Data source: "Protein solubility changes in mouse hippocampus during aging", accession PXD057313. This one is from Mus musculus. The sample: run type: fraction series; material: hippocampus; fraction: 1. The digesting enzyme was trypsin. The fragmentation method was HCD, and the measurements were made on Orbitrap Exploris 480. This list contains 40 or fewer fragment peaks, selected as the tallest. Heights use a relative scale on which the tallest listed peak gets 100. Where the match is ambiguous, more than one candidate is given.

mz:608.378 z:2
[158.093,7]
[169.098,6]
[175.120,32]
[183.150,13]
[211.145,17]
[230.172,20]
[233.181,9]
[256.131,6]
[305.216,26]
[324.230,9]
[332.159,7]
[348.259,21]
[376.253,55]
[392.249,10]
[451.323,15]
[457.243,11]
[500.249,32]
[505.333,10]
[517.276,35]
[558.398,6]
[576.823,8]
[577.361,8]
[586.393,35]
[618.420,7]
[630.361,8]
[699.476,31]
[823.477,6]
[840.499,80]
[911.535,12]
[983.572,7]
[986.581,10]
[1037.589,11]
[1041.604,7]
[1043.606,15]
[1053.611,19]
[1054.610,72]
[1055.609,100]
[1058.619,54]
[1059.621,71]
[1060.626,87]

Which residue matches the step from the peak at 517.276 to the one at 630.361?
The peaks are 113.085 apart, matching leucine or isoleucine (L/I) with residue mass 113.084.

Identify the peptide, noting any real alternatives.
[TMTpro]-APLIPASSR (99%)

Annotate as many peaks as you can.
- 840.499: y8
- 376.253: b1
- 517.276: y5
- 586.393: b3
- 500.249: y5-NH3
- 175.120: y1
- 699.476: b4
- 305.216: cleaved tag
- 348.259: a1
- 324.230: PLI internal
- 630.361: y6
- 158.093: y1-NH3
- 332.159: y3-NH3
- 823.477: y8-NH3
- 256.131: PAS internal
- 558.398: a3

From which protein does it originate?
Coiled-coil and C2 domain-containing protein 1A (Cc2d1a, Q8K1A6), residues 819 to 827.

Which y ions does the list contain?
y1, y5, y6 and y8.